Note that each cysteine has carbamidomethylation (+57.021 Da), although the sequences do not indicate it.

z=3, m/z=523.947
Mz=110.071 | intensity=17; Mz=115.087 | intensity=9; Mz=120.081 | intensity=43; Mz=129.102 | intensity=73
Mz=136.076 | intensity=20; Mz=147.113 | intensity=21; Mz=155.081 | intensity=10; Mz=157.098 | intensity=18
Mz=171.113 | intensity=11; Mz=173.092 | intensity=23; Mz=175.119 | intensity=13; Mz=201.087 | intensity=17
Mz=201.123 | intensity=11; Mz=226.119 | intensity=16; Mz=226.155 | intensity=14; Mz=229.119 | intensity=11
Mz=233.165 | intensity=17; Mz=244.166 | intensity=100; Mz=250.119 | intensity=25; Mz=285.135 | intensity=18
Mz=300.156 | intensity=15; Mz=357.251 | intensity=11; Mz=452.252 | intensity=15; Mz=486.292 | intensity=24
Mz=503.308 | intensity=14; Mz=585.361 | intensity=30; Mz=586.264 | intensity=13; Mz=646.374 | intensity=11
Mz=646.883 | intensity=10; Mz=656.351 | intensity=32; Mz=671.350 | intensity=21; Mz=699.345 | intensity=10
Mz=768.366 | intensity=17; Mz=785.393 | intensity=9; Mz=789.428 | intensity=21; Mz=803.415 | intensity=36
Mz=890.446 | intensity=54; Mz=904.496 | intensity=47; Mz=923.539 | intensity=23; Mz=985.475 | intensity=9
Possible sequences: {"AEFHTLSQAVEIPK": "very high, 99%"}
Mods: none
Elemental formula: C71H112N18O22
Source protein: Non-canonical purine NTP phosphatase/PRRC1 domain-containing protein (NEMVEDRAFT_v1g112761, A7SBY1)
Observed mass: 1568.819 Da
Order taken from the database: A1-E2, F3-T5, S7-A9
Fragment assignments:
Mz=110.071 | intensity=17 | ion=Imm-H; Mz=115.087 | intensity=9 | ion=?; Mz=120.081 | intensity=43 | ion=Imm-F; Mz=129.102 | intensity=73 | ion=y(1)-H2O
Mz=136.076 | intensity=20 | ion=?; Mz=147.113 | intensity=21 | ion=y(1); Mz=155.081 | intensity=10 | ion=?; Mz=157.098 | intensity=18 | ion=?
Mz=171.113 | intensity=11 | ion=?; Mz=173.092 | intensity=23 | ion=a(2); Mz=175.119 | intensity=13 | ion=?; Mz=201.087 | intensity=17 | ion=b(2)
Mz=201.123 | intensity=11 | ion=?; Mz=226.119 | intensity=16 | ion=?; Mz=226.155 | intensity=14 | ion=y(2)-H2O; Mz=229.119 | intensity=11 | ion=?
Mz=233.165 | intensity=17 | ion=?; Mz=244.166 | intensity=100 | ion=y(2); Mz=250.119 | intensity=25 | ion=?; Mz=285.135 | intensity=18 | ion=?
Mz=300.156 | intensity=15 | ion=AVE internal; Mz=357.251 | intensity=11 | ion=y(3); Mz=452.252 | intensity=15 | ion=?; Mz=486.292 | intensity=24 | ion=y(4)
Mz=503.308 | intensity=14 | ion=?; Mz=585.361 | intensity=30 | ion=y(5); Mz=586.264 | intensity=13 | ion=b(5); Mz=646.374 | intensity=11 | ion=?
Mz=646.883 | intensity=10 | ion=?; Mz=656.351 | intensity=32 | ion=?; Mz=671.350 | intensity=21 | ion=a(6); Mz=699.345 | intensity=10 | ion=b(6)
Mz=768.366 | intensity=17 | ion=b(7)-H2O; Mz=785.393 | intensity=9 | ion=?; Mz=789.428 | intensity=21 | ion=?; Mz=803.415 | intensity=36 | ion=?
Mz=890.446 | intensity=54 | ion=?; Mz=904.496 | intensity=47 | ion=?; Mz=923.539 | intensity=23 | ion=?; Mz=985.475 | intensity=9 | ion=b(9)

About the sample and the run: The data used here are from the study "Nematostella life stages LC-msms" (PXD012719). Sample origin: Nematostella vectensis. The proteins had been digested by trypsin. Instrument of acquisition: Q Exactive. Note that fragments of known charge are reported as if singly charged.